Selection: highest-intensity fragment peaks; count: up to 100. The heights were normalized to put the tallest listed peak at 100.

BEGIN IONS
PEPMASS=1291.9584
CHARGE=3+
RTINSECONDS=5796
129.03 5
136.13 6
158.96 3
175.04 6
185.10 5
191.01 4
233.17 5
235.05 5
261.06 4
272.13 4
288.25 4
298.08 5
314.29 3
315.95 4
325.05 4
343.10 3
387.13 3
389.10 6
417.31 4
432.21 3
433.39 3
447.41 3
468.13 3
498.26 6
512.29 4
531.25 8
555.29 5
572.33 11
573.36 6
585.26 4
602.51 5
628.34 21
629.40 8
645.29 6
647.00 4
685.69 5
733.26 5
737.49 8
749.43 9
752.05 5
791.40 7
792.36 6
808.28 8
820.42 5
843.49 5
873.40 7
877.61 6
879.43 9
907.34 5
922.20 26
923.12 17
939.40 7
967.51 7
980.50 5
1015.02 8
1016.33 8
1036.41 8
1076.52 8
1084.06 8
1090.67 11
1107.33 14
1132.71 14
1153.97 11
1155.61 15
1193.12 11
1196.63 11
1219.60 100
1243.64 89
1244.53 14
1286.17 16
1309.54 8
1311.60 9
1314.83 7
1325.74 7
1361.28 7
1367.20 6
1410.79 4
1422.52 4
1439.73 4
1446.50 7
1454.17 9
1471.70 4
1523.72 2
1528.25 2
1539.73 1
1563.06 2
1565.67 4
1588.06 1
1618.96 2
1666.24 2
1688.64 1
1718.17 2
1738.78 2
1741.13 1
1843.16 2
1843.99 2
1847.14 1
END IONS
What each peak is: 175.04 y1 +R, 572.33 y4 +YYA, 873.40 y6 +WD, 1446.50 y11, 922.20 y15^2, 1015.02 y16^2 +W, 1107.33 y18^2 +PS, 1454.17 y25^2, 1132.71 y30^3, 749.43 b7, 820.42 b8 +A, 967.51 b9 +F, 752.05 b14^2, 879.43 b17^2 +SAP, 1016.33 b19^2 +SW, 555.29 y4-17, 298.08 b3-18, 191.01 a2, 288.25 a3, 1036.41 y27-18^3 or a10, 1155.61 b22-18^2 or b31^3, 136.13 Imm-Y, 158.96 Imm-W
Proposed peptide: AFPYGNVAFPHLTSSAPSWPSLVDTTKQWDYYAR as its M+1 isotope
Match confidence: tentative, 50%
Other candidates: AFPYGNVAFPHLTSSAPSWPSLVDTTKQ[Deamidated]WDYYAR [speculative, 15%]
Either deamidation, or the instrument picked a heavier isotope.

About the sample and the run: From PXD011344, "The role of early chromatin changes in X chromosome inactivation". organism=Mus musculus. Experimental condition: strain: TX1072 female embryonic stem cell line or derived clone; material: embryonic stem cell nuclear extract; extract: anti-FLAG immunoprecipitation, on-bead digest. Cleaved with trypsin. Precursors were fragmented using HCD; instrument: Orbitrap Fusion. Expect fragment mass errors of up to 0.5 m/z.